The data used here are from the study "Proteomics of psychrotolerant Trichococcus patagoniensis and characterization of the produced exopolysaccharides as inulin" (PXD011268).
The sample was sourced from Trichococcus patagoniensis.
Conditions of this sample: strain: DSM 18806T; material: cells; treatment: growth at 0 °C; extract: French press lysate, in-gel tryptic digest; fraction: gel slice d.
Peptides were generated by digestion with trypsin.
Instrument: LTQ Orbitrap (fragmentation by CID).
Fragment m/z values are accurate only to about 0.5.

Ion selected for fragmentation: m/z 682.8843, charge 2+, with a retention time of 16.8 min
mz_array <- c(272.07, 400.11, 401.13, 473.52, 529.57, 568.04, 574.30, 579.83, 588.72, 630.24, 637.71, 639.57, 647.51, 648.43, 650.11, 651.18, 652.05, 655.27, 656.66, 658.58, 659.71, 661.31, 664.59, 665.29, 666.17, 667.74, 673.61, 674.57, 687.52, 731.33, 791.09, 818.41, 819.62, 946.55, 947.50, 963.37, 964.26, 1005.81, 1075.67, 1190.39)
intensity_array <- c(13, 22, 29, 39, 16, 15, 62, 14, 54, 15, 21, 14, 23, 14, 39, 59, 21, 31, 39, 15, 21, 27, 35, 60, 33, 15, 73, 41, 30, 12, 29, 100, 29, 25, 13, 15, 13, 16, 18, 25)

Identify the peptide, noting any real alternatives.
STTEKMITLGKR
Estimated probability: 0.99

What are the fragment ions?
818.41 (y7) | 673.61 (p-H2O^2) | 574.30 (y5) | 588.72 (y10^2) | 473.52 (y4 or y8^2) | 687.52 (y6) | 401.13 (b4-H2O) | 791.09 (b7) | 661.31 (b6-NH3) | 946.55 (y8) | 1190.39 (b11) | 1075.67 (y9) | 579.83 (y10-H2O^2) | 639.57 (y11^2) | 947.50 (y8 isotope) | 272.07 (b3-H2O)

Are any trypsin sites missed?
2 (after K5 and K11).

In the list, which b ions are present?
b7 and b11.